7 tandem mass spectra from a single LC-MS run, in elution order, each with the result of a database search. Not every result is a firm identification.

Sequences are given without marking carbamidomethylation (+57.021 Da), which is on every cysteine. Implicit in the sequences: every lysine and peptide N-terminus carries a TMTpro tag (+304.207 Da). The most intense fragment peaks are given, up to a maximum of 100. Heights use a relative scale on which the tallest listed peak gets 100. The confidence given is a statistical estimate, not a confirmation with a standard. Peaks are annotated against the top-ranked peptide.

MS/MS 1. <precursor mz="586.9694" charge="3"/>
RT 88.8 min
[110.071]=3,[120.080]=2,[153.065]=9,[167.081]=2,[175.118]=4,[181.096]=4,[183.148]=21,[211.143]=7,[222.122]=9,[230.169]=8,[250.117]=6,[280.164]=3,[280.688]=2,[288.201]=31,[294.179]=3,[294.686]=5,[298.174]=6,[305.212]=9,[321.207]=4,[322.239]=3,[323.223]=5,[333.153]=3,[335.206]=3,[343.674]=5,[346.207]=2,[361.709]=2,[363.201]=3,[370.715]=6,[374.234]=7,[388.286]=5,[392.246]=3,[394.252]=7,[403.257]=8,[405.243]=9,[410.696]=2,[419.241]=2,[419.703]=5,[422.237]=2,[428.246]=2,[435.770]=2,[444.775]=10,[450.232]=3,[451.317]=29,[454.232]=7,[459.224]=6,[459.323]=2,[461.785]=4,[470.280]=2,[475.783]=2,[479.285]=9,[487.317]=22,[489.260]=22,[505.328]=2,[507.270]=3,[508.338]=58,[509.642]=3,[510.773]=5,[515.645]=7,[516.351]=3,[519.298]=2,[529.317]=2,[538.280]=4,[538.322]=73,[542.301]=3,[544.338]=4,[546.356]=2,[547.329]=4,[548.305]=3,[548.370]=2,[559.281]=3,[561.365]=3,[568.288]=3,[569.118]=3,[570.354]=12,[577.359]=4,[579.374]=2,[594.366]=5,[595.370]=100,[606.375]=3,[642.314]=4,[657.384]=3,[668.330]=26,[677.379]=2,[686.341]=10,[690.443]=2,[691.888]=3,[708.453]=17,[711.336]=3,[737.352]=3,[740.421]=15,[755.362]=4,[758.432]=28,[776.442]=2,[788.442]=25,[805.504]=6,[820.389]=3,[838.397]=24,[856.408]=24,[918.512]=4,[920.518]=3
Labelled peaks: 451.317 [y1], 508.338 [y2], 595.370 [y3], 708.453 [y4], 805.504 [y5], 403.257 [y5(2+)], 686.341 [b3], 577.359 [y3-H2O], 690.443 [y4-H2O], 394.252 [y5-H2O(2+)], 444.775 [y6-H3PO4(2+)], 487.317 [b2-H3PO4], 668.330 [b3-H2O], 755.362 [b4-H2O], 856.408 [b5-H3PO4], 280.164 [internal PLS-H2O], 298.174 [internal PLS], 305.212 [tag ion]
Suggested sequence: S(ph)ITST(ph)PLSGK
Confidence: uncertain, 60%
Not ruled out: S(ph)ITS(ph)TPLSGK, outside chance, 20%; SIT(ph)ST(ph)PLSGK, outside chance, 10%; SIT(ph)S(ph)TPLSGK, outside chance, 10%

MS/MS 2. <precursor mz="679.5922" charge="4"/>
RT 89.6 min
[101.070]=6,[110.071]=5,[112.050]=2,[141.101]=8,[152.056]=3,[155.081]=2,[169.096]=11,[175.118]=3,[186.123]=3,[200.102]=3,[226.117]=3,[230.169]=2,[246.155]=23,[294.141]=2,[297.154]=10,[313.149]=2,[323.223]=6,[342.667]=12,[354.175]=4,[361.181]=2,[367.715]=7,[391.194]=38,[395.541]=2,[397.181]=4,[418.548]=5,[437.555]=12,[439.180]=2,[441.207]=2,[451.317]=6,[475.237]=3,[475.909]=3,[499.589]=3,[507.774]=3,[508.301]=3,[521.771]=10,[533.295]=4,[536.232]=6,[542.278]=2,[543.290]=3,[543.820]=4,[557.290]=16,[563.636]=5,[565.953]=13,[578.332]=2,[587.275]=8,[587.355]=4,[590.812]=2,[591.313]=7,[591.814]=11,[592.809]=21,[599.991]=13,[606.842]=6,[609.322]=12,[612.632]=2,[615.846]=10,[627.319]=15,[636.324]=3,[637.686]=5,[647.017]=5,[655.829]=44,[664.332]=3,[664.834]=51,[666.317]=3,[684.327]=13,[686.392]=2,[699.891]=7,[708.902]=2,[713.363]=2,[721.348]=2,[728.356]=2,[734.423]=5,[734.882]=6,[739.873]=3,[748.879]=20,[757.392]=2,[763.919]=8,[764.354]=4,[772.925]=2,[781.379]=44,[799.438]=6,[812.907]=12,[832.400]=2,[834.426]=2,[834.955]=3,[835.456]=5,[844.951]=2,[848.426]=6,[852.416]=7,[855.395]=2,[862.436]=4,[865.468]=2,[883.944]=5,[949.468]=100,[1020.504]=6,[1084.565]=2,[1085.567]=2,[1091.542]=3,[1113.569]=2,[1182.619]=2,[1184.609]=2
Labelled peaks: 175.118 [y1], 246.155 [y2], 361.181 [y3], 587.275 [y5], 294.141 [y5(2+)], 684.327 [y6], 342.667 [y6(2+)], 781.379 [y7], 391.194 [y7(2+)], 852.416 [y8], 949.468 [y9], 475.237 [y9(2+)], 1020.504 [y10], 1091.542 [y11], 832.400 [b4], 521.771 [b6(2+)], 1113.569 [b7], 557.290 [b7(2+)], 1184.609 [b8], 592.809 [b8(2+)], 636.324 [b9(2+)], 664.834 [b10(2+)], 713.363 [b11(2+)], 748.879 [b12(2+)], 812.907 [b13(2+)], 848.426 [b14(2+)], 883.944 [b15(2+)], 666.317 [y6-H2O], 764.354 [y7-NH3], 587.355 [b3-H3PO4], 734.423 [b4-H3PO4], 367.715 [b4-H3PO4(2+)], 508.301 [b7-H3PO4(2+)], 543.820 [b8-H3PO4(2+)], 627.319 [b9-H2O(2+)], 615.846 [b10-H3PO4(2+)], 655.829 [b10-H2O(2+)], 699.891 [b12-H3PO4(2+)], 739.873 [b12-H2O(2+)], 763.919 [b13-H3PO4(2+)], 799.438 [b14-H3PO4(2+)], 834.955 [b15-H3PO4(2+)], 141.101 [internal PA-CO], 155.081 [internal GP], 169.096 [internal PA], 200.102 [internal AQ], 226.117 [internal GPA], 297.154 [internal PAQ], 313.149 [internal ASGP], 354.175 [internal GPAQ], 439.180 [internal PPED], 536.232 [internal PPPED], 101.070 [Q immonium], 835.456 [b15-H3PO4(2+) 13C]
Suggested sequence: RGS(ph)FPLAASGPAQAAPAPPPEDAR
Confidence: probable, 95%
Elemental formula: C110[13C]7H185N32[15N]2O38P
Share of listed intensity explained: 76%
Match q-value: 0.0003

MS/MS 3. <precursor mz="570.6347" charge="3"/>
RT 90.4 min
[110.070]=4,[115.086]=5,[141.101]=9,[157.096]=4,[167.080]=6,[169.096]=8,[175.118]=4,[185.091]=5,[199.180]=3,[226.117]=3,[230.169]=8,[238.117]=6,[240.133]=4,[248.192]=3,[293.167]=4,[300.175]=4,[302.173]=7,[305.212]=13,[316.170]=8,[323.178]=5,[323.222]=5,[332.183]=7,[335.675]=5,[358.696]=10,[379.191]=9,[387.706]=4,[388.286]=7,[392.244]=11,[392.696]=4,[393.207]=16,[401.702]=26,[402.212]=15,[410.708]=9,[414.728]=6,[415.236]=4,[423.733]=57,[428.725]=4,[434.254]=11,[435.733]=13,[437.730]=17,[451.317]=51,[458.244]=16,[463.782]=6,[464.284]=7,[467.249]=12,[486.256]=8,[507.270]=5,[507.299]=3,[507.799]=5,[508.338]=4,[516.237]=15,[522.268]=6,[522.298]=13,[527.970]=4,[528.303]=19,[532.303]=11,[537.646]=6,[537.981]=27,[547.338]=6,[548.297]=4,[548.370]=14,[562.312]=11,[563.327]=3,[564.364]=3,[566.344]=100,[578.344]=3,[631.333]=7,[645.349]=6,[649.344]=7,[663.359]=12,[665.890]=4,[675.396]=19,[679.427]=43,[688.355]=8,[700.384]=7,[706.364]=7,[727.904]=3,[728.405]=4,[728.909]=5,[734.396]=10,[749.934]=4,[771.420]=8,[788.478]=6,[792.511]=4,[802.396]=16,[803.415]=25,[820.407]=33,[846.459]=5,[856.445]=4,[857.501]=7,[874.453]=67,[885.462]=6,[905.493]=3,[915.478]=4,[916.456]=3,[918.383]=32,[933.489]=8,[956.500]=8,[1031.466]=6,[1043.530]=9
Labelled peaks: nothing assigned
Suggested sequence: unidentified

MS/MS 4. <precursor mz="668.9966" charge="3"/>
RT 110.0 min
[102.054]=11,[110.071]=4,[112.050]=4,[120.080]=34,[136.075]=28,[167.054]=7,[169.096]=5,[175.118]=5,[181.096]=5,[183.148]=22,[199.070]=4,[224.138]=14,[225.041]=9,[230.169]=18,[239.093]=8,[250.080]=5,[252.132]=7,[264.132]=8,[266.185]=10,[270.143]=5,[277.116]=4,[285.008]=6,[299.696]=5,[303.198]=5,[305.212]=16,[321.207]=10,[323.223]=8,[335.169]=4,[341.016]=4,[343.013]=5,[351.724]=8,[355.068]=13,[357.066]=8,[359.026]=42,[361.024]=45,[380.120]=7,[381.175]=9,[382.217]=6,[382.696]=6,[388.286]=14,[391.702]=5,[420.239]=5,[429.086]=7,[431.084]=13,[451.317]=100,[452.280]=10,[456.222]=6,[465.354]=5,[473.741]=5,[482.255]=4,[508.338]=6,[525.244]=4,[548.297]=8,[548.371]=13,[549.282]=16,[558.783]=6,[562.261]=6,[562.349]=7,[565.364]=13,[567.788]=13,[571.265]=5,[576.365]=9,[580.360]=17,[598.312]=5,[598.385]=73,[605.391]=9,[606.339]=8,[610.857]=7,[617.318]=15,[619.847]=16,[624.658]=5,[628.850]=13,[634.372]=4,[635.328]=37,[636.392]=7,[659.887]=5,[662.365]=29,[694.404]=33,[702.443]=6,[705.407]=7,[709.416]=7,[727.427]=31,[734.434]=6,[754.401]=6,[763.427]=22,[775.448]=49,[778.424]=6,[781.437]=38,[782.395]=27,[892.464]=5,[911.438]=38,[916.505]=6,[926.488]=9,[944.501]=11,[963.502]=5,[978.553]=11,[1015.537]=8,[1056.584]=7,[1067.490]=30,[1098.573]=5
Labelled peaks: 451.317 [y1], 598.385 [y2], 299.696 [y2(2+)], 727.427 [y3], 548.297 [b2], 635.328 [b3], 782.395 [b4], 911.438 [b5], 709.416 [y3-H2O], 617.318 [b3-H2O], 1067.490 [b7-H3PO4], 754.401 [a4], 102.054 [E immonium], 120.080 [F immonium], 305.212 [tag ion]
Suggested sequence: ENSFESS(ph)LEFK
Confidence: favoured, 65%
Not ruled out: ENSFES(ph)SLEFK, outside chance, 35%

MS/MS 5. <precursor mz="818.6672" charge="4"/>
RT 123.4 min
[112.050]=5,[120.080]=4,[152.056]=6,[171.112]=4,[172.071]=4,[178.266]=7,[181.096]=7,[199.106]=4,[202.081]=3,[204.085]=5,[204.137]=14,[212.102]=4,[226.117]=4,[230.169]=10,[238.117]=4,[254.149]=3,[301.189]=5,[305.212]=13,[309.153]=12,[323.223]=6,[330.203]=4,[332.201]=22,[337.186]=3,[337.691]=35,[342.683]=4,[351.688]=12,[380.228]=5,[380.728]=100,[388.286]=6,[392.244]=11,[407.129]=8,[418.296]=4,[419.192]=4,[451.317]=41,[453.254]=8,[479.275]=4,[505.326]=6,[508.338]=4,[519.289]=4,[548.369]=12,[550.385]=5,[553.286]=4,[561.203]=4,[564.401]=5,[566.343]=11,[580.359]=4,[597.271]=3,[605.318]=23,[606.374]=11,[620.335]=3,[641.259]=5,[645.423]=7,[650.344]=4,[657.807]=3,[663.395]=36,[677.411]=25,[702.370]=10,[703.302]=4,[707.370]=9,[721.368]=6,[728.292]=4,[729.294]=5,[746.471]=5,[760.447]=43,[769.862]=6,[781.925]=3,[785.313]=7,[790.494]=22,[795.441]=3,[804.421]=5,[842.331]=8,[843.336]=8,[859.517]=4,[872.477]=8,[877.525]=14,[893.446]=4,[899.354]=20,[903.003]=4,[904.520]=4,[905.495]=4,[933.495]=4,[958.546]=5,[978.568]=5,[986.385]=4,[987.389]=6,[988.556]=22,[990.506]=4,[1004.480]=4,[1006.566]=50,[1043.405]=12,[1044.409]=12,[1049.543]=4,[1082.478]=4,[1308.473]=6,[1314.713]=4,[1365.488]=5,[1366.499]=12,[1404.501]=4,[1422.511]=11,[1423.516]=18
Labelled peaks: 451.317 [y1], 566.343 [y2], 663.395 [y3], 332.201 [y3(2+)], 760.447 [y4], 380.728 [y4(2+)], 958.546 [y6], 392.244 [b1], 505.326 [b2], 606.374 [b3], 677.411 [b4], 790.494 [b5], 877.525 [b6], 1006.566 [b7], 859.517 [b6-H2O], 988.556 [b7-H2O], 1314.713 [b10-H3PO4], 978.568 [a7], 171.112 [internal GL], 181.096 [internal PT-H2O], 199.106 [internal PT], 226.117 [internal PQ], 309.153 [internal GPPG], 407.129 [internal PQT(ph)], 519.289 [internal PGPPGL], 561.203 [internal PQT(ph)PG], 305.212 [tag ion]
Suggested sequence: SLTALSEPQT(ph)PGPPGLTTT(ph)PTPPDK
Confidence: outside chance, 25%
Not ruled out: SLTALSEPQT(ph)PGPPGLT(ph)TTPTPPDK, outside chance, 20%; SLTALSEPQTPGPPGLT(ph)TT(ph)PTPPDK, outside chance, 15%; SLTALSEPQT(ph)PGPPGLTT(ph)TPTPPDK, outside chance, 10%

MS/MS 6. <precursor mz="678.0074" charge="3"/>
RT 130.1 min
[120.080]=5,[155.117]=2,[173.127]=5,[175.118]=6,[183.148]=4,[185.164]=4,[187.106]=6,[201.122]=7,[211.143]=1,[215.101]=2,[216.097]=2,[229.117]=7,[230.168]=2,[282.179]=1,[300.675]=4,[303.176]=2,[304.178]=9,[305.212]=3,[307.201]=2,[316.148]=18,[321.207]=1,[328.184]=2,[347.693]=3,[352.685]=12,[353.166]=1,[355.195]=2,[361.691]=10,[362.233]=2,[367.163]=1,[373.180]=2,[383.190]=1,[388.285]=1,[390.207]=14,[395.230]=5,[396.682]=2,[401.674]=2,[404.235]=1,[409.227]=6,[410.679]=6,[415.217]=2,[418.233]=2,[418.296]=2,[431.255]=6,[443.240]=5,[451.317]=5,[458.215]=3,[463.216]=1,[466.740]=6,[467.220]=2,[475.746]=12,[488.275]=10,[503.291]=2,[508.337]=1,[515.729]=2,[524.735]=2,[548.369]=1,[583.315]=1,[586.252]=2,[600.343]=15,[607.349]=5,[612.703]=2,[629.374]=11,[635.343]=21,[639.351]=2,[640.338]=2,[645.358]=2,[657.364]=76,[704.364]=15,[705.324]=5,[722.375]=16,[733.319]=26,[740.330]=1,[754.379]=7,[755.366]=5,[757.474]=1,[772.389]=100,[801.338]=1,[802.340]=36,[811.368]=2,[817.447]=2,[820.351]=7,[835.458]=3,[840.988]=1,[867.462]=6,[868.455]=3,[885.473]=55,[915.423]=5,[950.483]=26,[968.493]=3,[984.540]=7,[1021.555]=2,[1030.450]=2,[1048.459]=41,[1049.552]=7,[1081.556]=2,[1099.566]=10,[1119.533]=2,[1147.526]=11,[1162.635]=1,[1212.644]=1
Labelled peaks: 175.118 [y1], 303.176 [y2], 390.207 [y3], 503.291 [y4], 600.343 [y5], 300.675 [y5(2+)], 657.364 [y6], 772.389 [y7], 885.473 [y8], 443.240 [y8(2+)], 984.540 [y9], 1099.566 [y10], 1212.644 [y11], 362.233 [b1], 586.252 [b3], 733.319 [b4], 820.351 [b5], 1048.459 [b7], 1147.526 [b8], 373.180 [y3-NH3], 583.315 [y5-NH3], 639.351 [y6-H2O], 640.338 [y6-NH3], 754.379 [y7-H2O], 755.366 [y7-NH3], 867.462 [y8-H2O], 1081.556 [y10-H2O], 431.255 [b2-H3PO4], 488.275 [b3-H3PO4], 635.343 [b4-H3PO4], 722.375 [b5-H3PO4], 802.340 [b5-H2O], 835.458 [b6-H3PO4], 915.423 [b6-H2O], 950.483 [b7-H3PO4], 1030.450 [b7-H2O], 1049.552 [b8-H3PO4], 1162.635 [b9-H3PO4], 705.324 [a4], 1119.533 [a8], 173.127 [internal SL-CO], 183.148 [internal PI-CO], 187.106 [internal DV-CO], 201.122 [internal SL], 211.143 [internal PI], 215.101 [internal DV], 216.097 [internal SQ], 229.117 [internal LD], 316.148 [internal SLD], 328.184 [internal LDV], 355.195 [internal GPIS], 383.190 [internal IDGP], 415.217 [internal SLDV], 463.216 [internal FSLD], 120.080 [F immonium], 305.212 [tag ion]
Suggested sequence: GS(ph)GFSLDVIDGPISQR
Confidence: secure, 99%
Elemental formula: C79[13C]7H140N21[15N]2O31P
Share of listed intensity explained: 79%
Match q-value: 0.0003

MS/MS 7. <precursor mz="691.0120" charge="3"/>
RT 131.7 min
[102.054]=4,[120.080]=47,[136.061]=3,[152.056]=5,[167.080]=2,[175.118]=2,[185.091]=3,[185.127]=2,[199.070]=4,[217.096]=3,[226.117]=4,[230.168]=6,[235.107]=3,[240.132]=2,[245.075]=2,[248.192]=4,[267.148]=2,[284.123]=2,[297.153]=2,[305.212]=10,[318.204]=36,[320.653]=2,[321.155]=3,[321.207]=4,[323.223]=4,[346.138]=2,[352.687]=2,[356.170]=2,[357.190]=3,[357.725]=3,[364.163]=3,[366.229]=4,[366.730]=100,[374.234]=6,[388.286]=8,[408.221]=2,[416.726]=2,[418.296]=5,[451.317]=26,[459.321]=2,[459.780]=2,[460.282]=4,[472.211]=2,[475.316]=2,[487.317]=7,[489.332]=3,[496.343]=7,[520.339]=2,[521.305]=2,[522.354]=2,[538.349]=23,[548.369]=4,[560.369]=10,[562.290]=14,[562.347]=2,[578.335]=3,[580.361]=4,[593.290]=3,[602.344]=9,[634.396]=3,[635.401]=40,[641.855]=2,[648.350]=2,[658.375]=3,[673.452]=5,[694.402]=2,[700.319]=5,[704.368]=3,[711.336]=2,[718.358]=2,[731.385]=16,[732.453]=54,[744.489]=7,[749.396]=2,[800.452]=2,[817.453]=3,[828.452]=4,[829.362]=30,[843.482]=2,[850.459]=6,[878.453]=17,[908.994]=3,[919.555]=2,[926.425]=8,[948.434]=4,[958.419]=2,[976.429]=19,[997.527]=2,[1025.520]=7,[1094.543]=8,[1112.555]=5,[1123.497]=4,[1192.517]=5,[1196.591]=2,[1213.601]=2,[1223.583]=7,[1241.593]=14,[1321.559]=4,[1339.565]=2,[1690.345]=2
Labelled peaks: 451.317 [y1], 538.349 [y2], 635.401 [y3], 318.204 [y3(2+)], 732.453 [y4], 366.730 [y4(2+)], 472.211 [b1], 700.319 [b3], 829.362 [b4], 976.429 [b5], 1123.497 [b6], 1339.565 [b8], 520.339 [y2-H2O], 357.725 [y4-H2O(2+)], 843.482 [y5-H2O], 487.317 [b2-H3PO4], 602.344 [b3-H3PO4], 731.385 [b4-H3PO4], 878.453 [b5-H3PO4], 958.419 [b5-H2O], 1025.520 [b6-H3PO4], 1112.555 [b7-H3PO4], 1192.517 [b7-H2O], 1241.593 [b8-H3PO4], 1321.559 [b8-H2O], 948.434 [a5], 167.080 [internal PS-H2O], 185.091 [internal PS], 217.096 [internal FS-H2O], 235.107 [internal FS], 245.075 [internal DE], 102.054 [E immonium], 120.080 [F immonium], 305.212 [tag ion]
Suggested sequence: S(ph)IDEFFSEPPSK
Confidence: secure, 99%
Elemental formula: C79[13C]14H142N15[15N]4O31P
Share of listed intensity explained: 68%
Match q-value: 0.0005

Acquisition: Sample conditions: fraction: 1. Protein digestion was performed with trypsin. The technique used to fragment the peptides was HCD.